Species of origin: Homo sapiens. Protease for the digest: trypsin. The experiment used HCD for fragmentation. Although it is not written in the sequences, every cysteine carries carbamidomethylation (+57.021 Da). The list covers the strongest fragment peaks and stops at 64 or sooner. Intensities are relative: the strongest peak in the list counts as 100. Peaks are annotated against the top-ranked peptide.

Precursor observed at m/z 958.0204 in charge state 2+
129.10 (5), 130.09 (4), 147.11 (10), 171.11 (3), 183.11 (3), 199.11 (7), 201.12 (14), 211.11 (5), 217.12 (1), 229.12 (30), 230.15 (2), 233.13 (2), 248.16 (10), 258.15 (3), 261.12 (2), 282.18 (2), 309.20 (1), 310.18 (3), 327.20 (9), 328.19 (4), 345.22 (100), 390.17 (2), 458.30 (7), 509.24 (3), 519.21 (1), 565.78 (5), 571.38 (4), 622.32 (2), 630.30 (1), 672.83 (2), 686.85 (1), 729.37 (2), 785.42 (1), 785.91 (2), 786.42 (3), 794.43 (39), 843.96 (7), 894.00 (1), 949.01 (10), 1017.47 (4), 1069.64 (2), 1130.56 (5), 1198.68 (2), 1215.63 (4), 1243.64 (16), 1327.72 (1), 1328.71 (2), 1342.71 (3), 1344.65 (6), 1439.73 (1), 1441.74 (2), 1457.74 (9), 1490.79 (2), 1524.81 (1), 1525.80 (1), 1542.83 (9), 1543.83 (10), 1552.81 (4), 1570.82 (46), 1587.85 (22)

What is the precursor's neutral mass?
The value is 1914.026 Da, the product of (m/z − 1.00728) and 2.

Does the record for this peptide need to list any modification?
Nope.

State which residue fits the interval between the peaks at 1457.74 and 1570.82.
With a residue mass of 113.08, leucine or isoleucine (L/I) matches the gap of 113.08.

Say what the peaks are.
345.22 y3
1570.82 b13
794.43 y13^2
229.12 b2
1587.85 y13
201.12 a2
248.16 y2
147.11 y1
949.01 precursor-H2O^2
1543.83 a13 isotope
1457.74 b12
1542.83 a13
327.20 y3-H2O
843.96 y14^2
199.11 int PT
458.30 y4
1344.65 b11
211.11 b2-H2O
129.10 y1-H2O
1552.81 b13-H2O
130.09 y1-NH3
328.19 b3
571.38 y5
171.11 int PT-CO
786.42 b13^2 isotope
310.18 b3-H2O
230.15 y2-H2O
785.91 b13^2
1490.79 y12
1198.68 y10
390.17 int PYE
672.83 b11^2
1069.64 y9
233.13 int PY-CO
729.37 b12^2
261.12 int PY
519.21 int PYEE
785.42 y13-H2O^2
1439.73 b12-H2O

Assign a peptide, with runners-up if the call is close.
EVVPYEENRVELIPTK
Reliability: very high, 99%